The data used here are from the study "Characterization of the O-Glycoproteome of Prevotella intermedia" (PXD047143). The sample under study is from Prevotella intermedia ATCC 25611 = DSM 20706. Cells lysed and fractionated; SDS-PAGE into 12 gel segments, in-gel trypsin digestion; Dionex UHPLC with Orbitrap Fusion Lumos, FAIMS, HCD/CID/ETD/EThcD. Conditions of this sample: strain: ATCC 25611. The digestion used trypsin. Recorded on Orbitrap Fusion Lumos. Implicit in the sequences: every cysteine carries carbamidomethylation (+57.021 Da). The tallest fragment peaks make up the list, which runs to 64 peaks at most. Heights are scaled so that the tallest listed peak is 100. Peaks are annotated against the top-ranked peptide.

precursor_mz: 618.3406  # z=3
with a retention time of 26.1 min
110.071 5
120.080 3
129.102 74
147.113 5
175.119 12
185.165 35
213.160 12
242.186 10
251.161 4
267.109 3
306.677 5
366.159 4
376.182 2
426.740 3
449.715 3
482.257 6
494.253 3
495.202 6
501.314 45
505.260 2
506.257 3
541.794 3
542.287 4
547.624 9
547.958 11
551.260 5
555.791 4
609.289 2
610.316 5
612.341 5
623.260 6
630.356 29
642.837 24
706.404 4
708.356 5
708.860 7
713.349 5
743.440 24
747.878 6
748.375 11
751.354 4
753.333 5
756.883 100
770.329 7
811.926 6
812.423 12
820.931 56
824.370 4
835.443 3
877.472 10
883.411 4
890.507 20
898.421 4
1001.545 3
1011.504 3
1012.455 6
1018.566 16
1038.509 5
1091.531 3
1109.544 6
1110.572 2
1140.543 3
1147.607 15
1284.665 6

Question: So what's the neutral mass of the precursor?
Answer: Multiplying (m/z − 1.00728) by 3 gives a neutral mass of 1852.000 Da.

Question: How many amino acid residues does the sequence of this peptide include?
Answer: Number of residues: 15.

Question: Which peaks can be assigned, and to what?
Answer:
- y1+, 175.119
- y4+, 501.314
- y4++, 251.161
- y5+, 630.356
- y6+, 743.440
- y7+, 890.507
- y8+, 1018.566
- y9+, 1147.607
- y10+, 1284.665
- y10++, 642.837
- y11++, 708.356
- y12++, 756.883
- y13++, 820.931
- y13+++, 547.624
- y14++, 877.472
- b2+, 213.160
- b6+, 706.404
- b7+, 835.443
- b8++, 482.257
- b9+, 1110.572
- b9++, 555.791
- y5-H2O++, 306.677
- y8-NH3+, 1001.545
- y12-H2O++, 747.878
- y12-NH3++, 748.375
- y13-H2O++, 811.926
- y13-NH3++, 812.423
- a2+, 185.165
- int(LK), 242.186
- int(HE), 267.109
- int(PMH), 366.159
- int(KPMH), 494.253
- int(PMHE), 495.202
- int(PMHEQ), 623.260
- int(PMHEQF), 770.329
- Imm-H, 110.071
- Imm-F, 120.080
- y13+++ isotope, 547.958
- y11++ isotope, 708.860

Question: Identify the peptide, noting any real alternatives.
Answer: VLKPMHEQFIEPTKR
Probability correct: 0.99
Competing matches: none